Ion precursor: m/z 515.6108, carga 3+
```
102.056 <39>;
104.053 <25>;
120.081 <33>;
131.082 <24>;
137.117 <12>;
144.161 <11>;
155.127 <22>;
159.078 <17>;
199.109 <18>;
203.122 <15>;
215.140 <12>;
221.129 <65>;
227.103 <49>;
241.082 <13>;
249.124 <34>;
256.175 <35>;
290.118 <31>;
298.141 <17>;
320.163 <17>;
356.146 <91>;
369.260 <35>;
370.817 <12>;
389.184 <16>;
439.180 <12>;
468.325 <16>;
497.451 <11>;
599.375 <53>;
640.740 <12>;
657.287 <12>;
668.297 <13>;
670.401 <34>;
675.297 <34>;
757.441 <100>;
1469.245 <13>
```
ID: TFAPEEISAMVLTK(+8)
Estimated confidence: 99%
Alternative assignments: -
Mods: a heavy SILAC label on K14
Formula: C63[13C]6H113N13[15N]2O22S
Calculated mass: 1543.8047 Da
Intensity explained: 88%
Backbone bonds with an ion: 10 of 13
Protein match: Endoplasmic reticulum chaperone BiP (HSPA5, P11021)
Neutral mass: 1543.811 Da
Order not fixed by the main ion series: T1-F2, P4-E6
Fragment annotation: 155.127 y1; 256.175 y2; 369.260 y3; 468.325 y4; 599.375 y5; 670.401 y6; 757.441 y7; 249.124 b2; 320.163 b3; 675.297 b6; 137.117 y1-H2O; 657.287 b6-H2O; 221.129 a2; 131.082 int SA-CO; 159.078 int SA; 199.109 int PE-CO; 215.140 int LT; 227.103 int PE; 290.118 int SAM; 298.141 int APE; 356.146 int PEE; 389.184 int SAMV; 102.056 immonium E; 104.053 immonium M; 120.081 immonium F

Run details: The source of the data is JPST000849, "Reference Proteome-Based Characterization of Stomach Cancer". The material is from Homo sapiens. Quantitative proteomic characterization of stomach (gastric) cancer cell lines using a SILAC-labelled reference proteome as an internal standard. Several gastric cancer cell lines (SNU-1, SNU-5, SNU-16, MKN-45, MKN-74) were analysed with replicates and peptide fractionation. Sample conditions: strain: SNU-16; material: cells; health: stomach cancer; fraction: fraction 6. Peptides were produced with trypsin as the protease. These are HCD spectra acquired on Q Exactive.